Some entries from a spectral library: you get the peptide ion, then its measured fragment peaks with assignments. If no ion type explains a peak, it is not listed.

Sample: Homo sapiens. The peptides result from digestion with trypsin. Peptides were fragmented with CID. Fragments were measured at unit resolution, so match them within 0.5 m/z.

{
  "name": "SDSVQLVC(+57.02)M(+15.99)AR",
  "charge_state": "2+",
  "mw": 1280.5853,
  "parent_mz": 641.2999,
  "mz": [272.14,371.17,389.13,393.23,447.30,499.32,517.40,540.26,553.23,554.17,612.31,630.34,632.50,652.34,653.33,711.37,729.39,730.40,765.42,766.40,861.41,876.47,889.40,893.47,894.45,1107.54],
  "intensity": [11,19,8,16,8,10,18,9,100,18,22,32,96,57,12,20,44,8,49,15,11,7,11,52,14,18],
  "ion": ["b3-18","b4-18","b4","y3","y7^2","b5-18","b5","y9^2","y4","y4 isotope","b6-18","b6","precursor-18^2","y5","y5 isotope","b7-18","b7","b7 isotope","y6","y6 isotope","a8","y7-17","b8","y7","y7 isotope","b10"]
}
Probability: 99%

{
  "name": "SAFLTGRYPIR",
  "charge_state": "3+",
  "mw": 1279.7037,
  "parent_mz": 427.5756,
  "mz": [131.13,159.08,306.17,375.13,381.44,385.26,421.85,488.52,561.86,597.56],
  "intensity": [7,15,6,24,8,3,12,35,100,4],
  "ion": ["a2","b2","b3","y9^3","y6^2","y3","precursor-18^3","y8^2 or b9-18^2","y9^2","y10^2"]
}
Probability: 99%